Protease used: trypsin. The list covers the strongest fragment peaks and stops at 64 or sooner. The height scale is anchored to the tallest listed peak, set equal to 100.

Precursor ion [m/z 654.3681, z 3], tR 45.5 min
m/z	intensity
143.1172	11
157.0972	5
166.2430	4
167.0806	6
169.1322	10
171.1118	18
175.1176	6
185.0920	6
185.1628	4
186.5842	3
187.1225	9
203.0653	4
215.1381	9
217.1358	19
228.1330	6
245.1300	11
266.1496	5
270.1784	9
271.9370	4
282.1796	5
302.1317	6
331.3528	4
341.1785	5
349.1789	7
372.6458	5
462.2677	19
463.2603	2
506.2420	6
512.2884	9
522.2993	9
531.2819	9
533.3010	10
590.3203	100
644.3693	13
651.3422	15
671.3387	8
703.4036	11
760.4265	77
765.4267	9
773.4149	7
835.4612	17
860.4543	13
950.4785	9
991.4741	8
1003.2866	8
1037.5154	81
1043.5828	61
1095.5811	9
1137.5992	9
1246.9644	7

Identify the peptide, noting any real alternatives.
LMVFQSVLPSVGIGALSSR 0.99

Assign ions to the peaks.
  175.1176 y1 +R
  349.1789 y3 +SS
  462.2677 y4 +L
  533.3010 y5 +A
  590.3203 y6 +G
  703.4036 y7 +I
  760.4265 y8 +G
  1043.5828 y11 +PSV
  522.2993 y11 2+
  245.1300 b2 +LM
  217.1358 a2
  143.1172 internal GI-CO
  157.0972 internal VG
  167.0806 internal PS-H2O
  171.1118 internal GI
  185.0920 internal PS
  228.1330 internal GIG
  270.1784 internal VGI
  341.1785 internal PSVG
  506.2420 internal MVFQ

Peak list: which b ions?
b2.

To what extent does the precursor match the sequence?
Computed m/z 654.3678, giving +0.5 ppm error.

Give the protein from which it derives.
Protein transport protein SEC24 B (SEC24B, Q9M291), residues 638 to 656 (not unique: other genes encoding it, 5).

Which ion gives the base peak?
The peak at m/z 590.3203 belongs to y6, i.e. the last 6 residues (GALSSR), charge 1+.